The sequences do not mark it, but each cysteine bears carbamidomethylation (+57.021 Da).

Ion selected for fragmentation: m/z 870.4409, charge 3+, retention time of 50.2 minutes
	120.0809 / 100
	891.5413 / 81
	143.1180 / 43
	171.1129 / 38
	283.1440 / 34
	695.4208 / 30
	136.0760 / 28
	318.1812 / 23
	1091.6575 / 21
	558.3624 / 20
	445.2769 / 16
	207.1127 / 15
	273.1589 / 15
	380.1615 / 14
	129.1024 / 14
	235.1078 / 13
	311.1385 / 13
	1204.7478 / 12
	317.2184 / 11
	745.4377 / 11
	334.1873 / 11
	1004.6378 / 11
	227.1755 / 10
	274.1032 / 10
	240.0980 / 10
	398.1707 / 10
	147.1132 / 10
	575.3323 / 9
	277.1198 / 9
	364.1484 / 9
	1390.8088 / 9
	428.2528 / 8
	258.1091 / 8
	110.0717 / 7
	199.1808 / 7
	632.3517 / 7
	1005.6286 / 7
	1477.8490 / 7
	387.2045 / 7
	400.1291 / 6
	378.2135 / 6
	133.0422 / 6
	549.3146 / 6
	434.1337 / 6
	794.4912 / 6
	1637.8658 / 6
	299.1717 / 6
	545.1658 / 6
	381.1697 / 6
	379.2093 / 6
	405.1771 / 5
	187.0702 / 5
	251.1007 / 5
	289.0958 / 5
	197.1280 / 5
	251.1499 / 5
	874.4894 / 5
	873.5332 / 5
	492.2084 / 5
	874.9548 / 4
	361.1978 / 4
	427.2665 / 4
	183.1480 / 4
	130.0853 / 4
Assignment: AVFYSFEQCSGELSLPVHLQGLK
Match confidence: near certain
Error: +0.5 ppm
Intensity explained: 86%
Bond coverage: 14 of 22
Neutral mass: 2608.301 Da
Assigned peaks: 120.0809 -> imm F, 891.5413 -> y8, 143.1180 -> a2, 171.1129 -> b2, 283.1440 -> internal FY-CO, 695.4208 -> y6, 136.0760 -> imm Y, 318.1812 -> b3, 1091.6575 -> y10, 558.3624 -> y5, 445.2769 -> y4, 207.1127 -> internal SF-CO, 380.1615 -> internal FYS-H2O, 129.1024 -> y1-H2O, 235.1078 -> internal SF, 311.1385 -> internal FY, 1204.7478 -> y11, 317.2184 -> y3, 334.1873 -> internal PVH, 274.1032 -> internal SGE, 240.0980 -> internal EQ-H2O, 398.1707 -> internal FYS, 147.1132 -> y1, 575.3323 -> internal PVHLQ, 277.1198 -> internal FE, 364.1484 -> internal SFE, 1390.8088 -> y13, 428.2528 -> y4-NH3, 258.1091 -> internal EQ, 110.0717 -> imm H, 632.3517 -> internal PVHLQG, 1477.8490 -> y14, 133.0422 -> imm C(cam), 434.1337 -> internal CSGE, 794.4912 -> y7, 1637.8658 -> y15, 299.1717 -> internal LQG, 379.2093 -> internal HLQ, 405.1771 -> internal FEQ, 187.0702 -> internal GE, 251.1007 -> internal YS, 289.0958 -> internal QC, 197.1280 -> internal PV, 251.1499 -> internal HL, 492.2084 -> internal SFEQ, 874.9548 -> y16-NH3^2, 427.2665 -> y4-H2O, 130.0853 -> y1-NH3

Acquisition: The sample: run type: standard. These are HCD spectra. Source: synthetic peptides.